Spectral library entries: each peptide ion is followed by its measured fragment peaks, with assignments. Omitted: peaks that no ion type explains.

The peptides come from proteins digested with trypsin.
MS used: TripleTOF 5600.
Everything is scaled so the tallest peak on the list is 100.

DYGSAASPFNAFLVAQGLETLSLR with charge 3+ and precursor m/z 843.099
```text
251.102   25 = a2
375.232   79 = y3
423.152   22 = b4
476.175   21 = b5-H2O
488.311   20 = y4
565.227   28 = b6
589.370   26 = y5
652.263   41 = b7
718.413   69 = y6
831.490   33 = y7
888.506   100 = y8
982.033   22 = y18 2+
999.544   25 = y9-NH3
1016.565   31 = y9
1081.479   18 = b11
1087.615   90 = y10
1186.680   19 = y11
1228.530   40 = b12
1341.621   28 = b13
1440.687   49 = b14
1511.701   28 = b15
2039.959   19 = b20
2249.205   19 = y22
```
Posterior probability: 99%

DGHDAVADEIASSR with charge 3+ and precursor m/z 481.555
```text
110.071   10 = immonium H
158.091   8 = y1-NH3
175.120   9 = y1
245.076   6 = internal DE
245.122   6 = y2-NH3
262.149   5 = y2
267.158   4 = y5 2+
292.102   6 = b3-H2O
310.117   15 = b3
332.156   5 = y3-NH3
349.184   31 = y3
402.205   4 = y4-H2O
403.191   4 = y4-NH3
407.131   5 = b4-H2O
420.223   100 = y4
425.139   25 = b4
455.682   4 = b9 2+
468.185   5 = a5
496.180   26 = b5
533.307   34 = y5
595.247   28 = b6
644.338   5 = y6-H2O
662.340   10 = y6
666.283   17 = b7
777.372   5 = y7
781.316   14 = b8
892.348   3 = b9-H2O
910.352   29 = b9
1023.425   4 = b10
```
Posterior probability: 99%

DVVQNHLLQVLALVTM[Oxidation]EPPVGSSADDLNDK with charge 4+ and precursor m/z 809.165
```text
376.179   26 = y3
378.132   33 = internal TM[Oxidation]E
573.823   38 = b10 2+
604.290   20 = y5
693.324   19 = b6
719.311   35 = y6
722.415   57 = b13 2+
790.368   33 = y7
822.485   21 = b15 2+
877.380   47 = y8
960.515   28 = b17 2+
964.423   32 = y9
1003.446   21 = y10-H2O
1021.440   22 = y10
1047.564   41 = b9
1118.634   20 = a10
1146.642   22 = b10
1259.713   77 = b11
1314.623   95 = y13
1330.742   100 = b12
1542.891   59 = b14
```
Posterior probability: 99%